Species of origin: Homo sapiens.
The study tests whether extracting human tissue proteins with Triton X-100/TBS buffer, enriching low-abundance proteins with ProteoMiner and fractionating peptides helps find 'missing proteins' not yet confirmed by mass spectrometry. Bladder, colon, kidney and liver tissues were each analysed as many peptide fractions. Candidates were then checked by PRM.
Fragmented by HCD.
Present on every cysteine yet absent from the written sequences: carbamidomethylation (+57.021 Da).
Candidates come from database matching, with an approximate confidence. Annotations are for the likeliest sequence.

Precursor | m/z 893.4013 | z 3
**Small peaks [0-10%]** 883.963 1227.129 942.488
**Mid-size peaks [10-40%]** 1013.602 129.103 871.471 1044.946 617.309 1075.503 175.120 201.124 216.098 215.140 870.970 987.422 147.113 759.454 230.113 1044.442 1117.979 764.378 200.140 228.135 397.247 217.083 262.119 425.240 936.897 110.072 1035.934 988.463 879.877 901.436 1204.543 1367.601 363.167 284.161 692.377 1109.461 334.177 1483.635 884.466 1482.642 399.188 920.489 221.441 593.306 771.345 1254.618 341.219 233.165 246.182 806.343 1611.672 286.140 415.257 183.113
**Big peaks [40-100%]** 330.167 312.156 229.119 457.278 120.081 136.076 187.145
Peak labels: 330.167: b3; 312.156: b3-H2O; 229.119: b2; 457.278: y4; 120.081: immonium F; 136.076: immonium Y; 187.145: internal-TL-CO; 129.103: y1-H2O; 1044.946: y17^2 M+1; 617.309: y5; 1075.503: y9; 201.124: a2; 216.098: internal-NT; 215.140: internal-TL; 987.422: y16^2; 147.113: y1; 1044.442: y17^2; 1117.979: y18^2; 764.378: y6; 217.083: internal-DT; 262.119: internal-FN; 425.240: b4-H2O; 936.897: y15^2; 110.072: immonium H; 1035.934: y17-NH3^2; 988.463: y8; 879.877: y14^2; 901.436: y7; 1204.543: y10; 1367.601: y11; 363.167: internal-FNT; 1109.461: y18-NH3^2; 1483.635: y12 M+1; 1482.642: y12; 246.182: y2; 806.343: y13^2; 1611.672: y13
Leading candidate: IDTLFNTNFEDYESSHFCPNVK with an M+1 precursor
Certainty: strong, 90%
Other candidates: nothing close
Theoretical neutral mass: 2676.1802 Da
Explained intensity: 70%
Backbone bonds with an ion: 19 of 21
Taxon: Homo sapiens